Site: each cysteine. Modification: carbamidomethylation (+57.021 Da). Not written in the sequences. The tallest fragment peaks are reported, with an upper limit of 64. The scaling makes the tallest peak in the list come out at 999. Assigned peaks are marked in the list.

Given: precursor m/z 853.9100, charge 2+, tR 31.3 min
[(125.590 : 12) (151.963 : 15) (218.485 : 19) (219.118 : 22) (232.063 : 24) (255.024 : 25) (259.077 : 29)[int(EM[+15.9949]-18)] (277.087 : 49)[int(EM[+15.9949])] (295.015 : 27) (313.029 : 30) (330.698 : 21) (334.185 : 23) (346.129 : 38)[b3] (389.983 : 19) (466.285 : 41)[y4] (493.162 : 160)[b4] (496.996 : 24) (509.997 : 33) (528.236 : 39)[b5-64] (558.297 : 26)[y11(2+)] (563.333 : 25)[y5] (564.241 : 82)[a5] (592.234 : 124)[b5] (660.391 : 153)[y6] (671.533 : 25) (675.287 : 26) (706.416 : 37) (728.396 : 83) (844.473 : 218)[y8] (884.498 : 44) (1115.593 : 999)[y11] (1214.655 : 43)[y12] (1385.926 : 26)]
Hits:
  SEEM[+15.9949]VPSSPSPPPPPR [good]
Molecular formula: C73H115N19O26S | Precursor mass error: +4.3 ppm | Intensity explained: 79% | Protein match: Retinoic acid receptor gamma (RARG, P13631) | Residues: 70-85 | Organism: Homo sapiens | Measured neutral mass: 1705.805 Da | Stretches of unproven order: S1-E3, P6-S8, P9-S10, P13-R16

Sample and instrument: Source species: Homo sapiens. Tandem mass spectra were obtained by HCD.